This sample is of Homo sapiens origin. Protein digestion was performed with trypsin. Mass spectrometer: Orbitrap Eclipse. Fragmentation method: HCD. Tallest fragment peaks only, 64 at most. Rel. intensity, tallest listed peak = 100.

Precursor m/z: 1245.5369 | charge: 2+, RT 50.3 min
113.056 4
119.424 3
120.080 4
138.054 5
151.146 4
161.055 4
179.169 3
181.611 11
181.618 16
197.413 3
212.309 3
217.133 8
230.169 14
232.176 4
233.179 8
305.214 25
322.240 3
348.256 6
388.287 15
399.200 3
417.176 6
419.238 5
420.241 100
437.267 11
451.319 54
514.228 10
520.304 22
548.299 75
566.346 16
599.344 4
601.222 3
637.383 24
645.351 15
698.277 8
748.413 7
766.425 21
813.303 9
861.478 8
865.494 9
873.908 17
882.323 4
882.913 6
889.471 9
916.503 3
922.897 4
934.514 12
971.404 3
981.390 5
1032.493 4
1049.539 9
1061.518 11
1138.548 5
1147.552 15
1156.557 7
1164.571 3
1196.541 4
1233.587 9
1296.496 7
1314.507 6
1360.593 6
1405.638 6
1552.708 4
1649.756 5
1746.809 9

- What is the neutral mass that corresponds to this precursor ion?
  2489.059 Da, calculated as (m/z − 1.00728) × 2.

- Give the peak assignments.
  y1+ 451.319
y2+ 566.346
y3+ 637.383
y4+ 766.425
y5+ 865.494
y6+ 1032.493
b1+ 420.241
b2+ 548.299
b3+ 645.351
b5+ 889.471
b7+ 1061.518
y4-H2O+ 748.413
y6-H3PO4+ 934.514
y7-H3PO4+ 1049.539
y8-H3PO4+ 1164.571
y14-H3PO4++ 922.897
b10-H3PO4+ 1360.593
a2+ 520.304
a5+ 861.478
precursor-H3PO4++ 1196.541
int. PPFG 399.200
int. PFGD 417.176
int. PPFGD 514.228
immonium F 120.080
tag ion 305.214

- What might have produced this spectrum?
  [TMTpro]-DQPPFGDS[Phospho]DDS[Phospho]VEADK[TMTpro], 99%

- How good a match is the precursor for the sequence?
  Error in ppm: +2.4 (calculated m/z 1245.5340).

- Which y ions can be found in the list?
  y1, y2, y3, y4, y5 and y6.

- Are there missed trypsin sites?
  Missed cleavages: none.

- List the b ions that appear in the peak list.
  b1, b2, b3, b5 and b7.